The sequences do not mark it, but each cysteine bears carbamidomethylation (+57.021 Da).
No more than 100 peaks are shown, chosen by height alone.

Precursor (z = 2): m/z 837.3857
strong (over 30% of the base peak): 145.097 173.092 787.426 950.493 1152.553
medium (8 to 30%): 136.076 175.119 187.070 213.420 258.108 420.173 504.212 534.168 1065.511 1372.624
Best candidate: TAEGYSDYPSLESVR [very high, 99%]
Modified residues: none | Monoisotopic mass: 1672.7580 Da | Intensity explained: 93% | Cleavages seen: 7 of 14 | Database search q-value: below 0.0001 | Neutral mass: 1672.757 Da | Stretches of unproven order: T1-A2, G4-Y5, P9-V14
Assigned peaks: 175.119 -> y1 +R, 787.426 -> y7, 950.493 -> y8 +Y, 1065.511 -> y9 +D, 1152.553 -> y10 +S, 1372.624 -> y12 +GY, 173.092 -> b2 +TA, 504.212 -> b5-H2O, 145.097 -> a2, 187.070 -> EG internal, 258.108 -> AEG internal, 136.076 -> imm Y

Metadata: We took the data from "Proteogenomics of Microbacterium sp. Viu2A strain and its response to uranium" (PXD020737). The material is from Microbacterium sp. Conditions of this sample: strain: Viu2A. Digestion was done with trypsin. Acquisition instrument: Q Exactive HF.